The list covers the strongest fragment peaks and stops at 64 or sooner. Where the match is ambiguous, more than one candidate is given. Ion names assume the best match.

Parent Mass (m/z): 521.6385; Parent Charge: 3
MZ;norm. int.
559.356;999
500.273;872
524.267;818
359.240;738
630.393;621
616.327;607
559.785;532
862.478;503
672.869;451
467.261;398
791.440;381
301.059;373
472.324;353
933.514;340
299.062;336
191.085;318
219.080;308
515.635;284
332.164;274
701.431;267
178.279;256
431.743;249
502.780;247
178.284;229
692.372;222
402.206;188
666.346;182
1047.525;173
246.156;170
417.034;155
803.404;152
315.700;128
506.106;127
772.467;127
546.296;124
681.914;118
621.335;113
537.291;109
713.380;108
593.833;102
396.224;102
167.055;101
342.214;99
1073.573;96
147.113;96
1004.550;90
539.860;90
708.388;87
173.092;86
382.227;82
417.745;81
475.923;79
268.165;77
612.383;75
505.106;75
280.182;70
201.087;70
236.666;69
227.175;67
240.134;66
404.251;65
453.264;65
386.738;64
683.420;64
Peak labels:
mz,ion
246.16,y2 +AR
359.24,y3 +I
472.32,y4 +I
236.67,y4++
559.36,y5 +S
280.18,y5++
630.39,y6 +A
315.70,y6++
701.43,y7 +A
772.47,y8 +A
386.74,y8++
681.91,y14++
201.09,b2 +AE
621.34,b6
692.37,b7 +A
791.44,b8 +V
396.22,b8++
862.48,b9 +A
431.74,b9++
933.51,b10 +A
467.26,b10++
1004.55,b11 +A
502.78,b11++
546.30,b12++ +S
342.21,y3-NH3
612.38,y6-H2O
683.42,y7-H2O
1073.57,b12-H2O
537.29,b12-H2O++
593.83,b13-H2O++
173.09,a2
515.64,precursor-H2O+++
227.18,internal II
Ranking:
#1 AEGIHLAVAAASIIAR, 0.99
Mods: none; Theoretical neutral mass: 1561.8940 Da; Error: -0.2 ppm; Explained intensity: 50%; Cleavages seen: 10 of 15; Protein's organism: Bacillus subtilis; Measured neutral mass: 1561.894 Da; Order not shown by the fragments: A1-E2, G3-L6, A15-R16

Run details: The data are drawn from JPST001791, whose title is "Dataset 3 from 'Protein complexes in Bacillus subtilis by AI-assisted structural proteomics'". The sample under study is from Bacillus subtilis subsp. subtilis str. 168. Sample details: strain: 168; material: cells, soluble proteome; treatment: in-cell crosslinking with DSSO; extract: crosslinked peptides enriched by cation exchange and size exclusion chromatography. The proteins underwent trypsin digestion. The mass spectrometer was Orbitrap Fusion Lumos.